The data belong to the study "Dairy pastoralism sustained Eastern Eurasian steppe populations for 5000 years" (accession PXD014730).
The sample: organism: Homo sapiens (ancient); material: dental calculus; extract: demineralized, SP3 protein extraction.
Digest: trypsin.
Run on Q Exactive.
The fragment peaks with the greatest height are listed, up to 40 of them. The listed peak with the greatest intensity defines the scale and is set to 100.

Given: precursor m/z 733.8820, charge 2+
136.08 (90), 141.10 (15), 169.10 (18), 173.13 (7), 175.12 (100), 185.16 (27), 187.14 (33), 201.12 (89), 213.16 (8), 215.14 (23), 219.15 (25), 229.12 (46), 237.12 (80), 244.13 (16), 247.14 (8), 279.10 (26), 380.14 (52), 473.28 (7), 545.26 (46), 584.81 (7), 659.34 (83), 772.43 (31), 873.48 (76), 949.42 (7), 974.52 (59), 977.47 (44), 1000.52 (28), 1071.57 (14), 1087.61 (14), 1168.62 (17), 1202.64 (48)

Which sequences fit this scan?
TYDLTTIGEGQIR
How sure: 0.99
Other candidates: -

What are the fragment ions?
mz,ion
136.08,imm Y
175.12,y1
187.14,internal-LT-CO
201.12,internal-DL-CO
215.14,internal-LT
229.12,internal-DL
237.12,a2
380.14,b3
473.28,y4
659.34,y6
772.43,y7
873.48,y8
974.52,y9
1087.61,y10
1202.64,y11

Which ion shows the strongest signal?
The m/z 175.12 peak is y1, meaning the last residue (R), charge 1+.

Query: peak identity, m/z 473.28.
It is y4 at m/z 473.28: the last 4 residues (GQIR), charge 1+.